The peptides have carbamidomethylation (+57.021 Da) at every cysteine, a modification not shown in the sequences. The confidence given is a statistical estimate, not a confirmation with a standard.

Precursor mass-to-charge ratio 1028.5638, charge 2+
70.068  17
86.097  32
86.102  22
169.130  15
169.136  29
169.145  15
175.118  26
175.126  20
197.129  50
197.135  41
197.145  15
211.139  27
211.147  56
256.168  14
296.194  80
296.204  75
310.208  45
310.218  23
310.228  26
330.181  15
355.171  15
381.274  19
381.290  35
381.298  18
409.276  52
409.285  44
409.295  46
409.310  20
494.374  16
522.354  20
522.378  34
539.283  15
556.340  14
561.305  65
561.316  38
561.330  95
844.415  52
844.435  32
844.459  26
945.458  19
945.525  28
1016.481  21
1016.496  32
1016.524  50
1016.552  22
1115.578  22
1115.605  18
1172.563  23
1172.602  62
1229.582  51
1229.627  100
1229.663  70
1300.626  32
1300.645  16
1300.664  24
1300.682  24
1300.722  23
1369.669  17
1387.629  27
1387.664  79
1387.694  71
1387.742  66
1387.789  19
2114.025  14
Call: LPVVLFSAGGVATPADAALMR, 0.99
Elemental formula: C93H154N24O26S
Explained intensity: 32%
Bonds covered: 12 of 20
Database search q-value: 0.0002
Protein: Pyridoxal 5'-phosphate synthase subunit PdxS (pdxS, A0ABN8V912)
Residues: 217-237
Measured neutral mass: 2055.113 Da
Explained peaks:
70.068  17 = none
86.097  32 = immonium L/I
86.102  22 = none
169.130  15 = none
169.136  29 = none
169.145  15 = none
175.118  26 = y1+
175.126  20 = none
197.129  50 = none
197.135  41 = none
197.145  15 = none
211.139  27 = none
211.147  56 = b2+
256.168  14 = none
296.194  80 = int(PVV)
296.204  75 = none
310.208  45 = b3+
310.218  23 = none
310.228  26 = none
330.181  15 = none
355.171  15 = none
381.274  19 = none
381.290  35 = none
381.298  18 = none
409.276  52 = none
409.285  44 = b4+
409.295  46 = none
409.310  20 = none
494.374  16 = none
522.354  20 = none
522.378  34 = none
539.283  15 = int(PADAAL)
556.340  14 = none
561.305  65 = none
561.316  38 = y5+
561.330  95 = none
844.415  52 = none
844.435  32 = y8+
844.459  26 = none
945.458  19 = none
945.525  28 = none
1016.481  21 = none
1016.496  32 = none
1016.524  50 = y10+
1016.552  22 = none
1115.578  22 = y11+
1115.605  18 = none
1172.563  23 = none
1172.602  62 = y12+
1229.582  51 = none
1229.627  100 = y13+
1229.663  70 = none
1300.626  32 = none
1300.645  16 = none
1300.664  24 = y14+
1300.682  24 = none
1300.722  23 = none
1369.669  17 = y15-H2O+
1387.629  27 = none
1387.664  79 = none
1387.694  71 = y15+
1387.742  66 = none
1387.789  19 = none
2114.025  14 = none

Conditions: The origin of the sample is Streptomyces globisporus. Recorded for this sample: material: mycelium; setting: rhizosphere isolate of wild medicinal plants; medium: ISP-4 broth; time: 3 days growth; extract: intracellular proteins, tryptic digest. For digestion, trypsin was used. Instrument: TripleTOF 5600.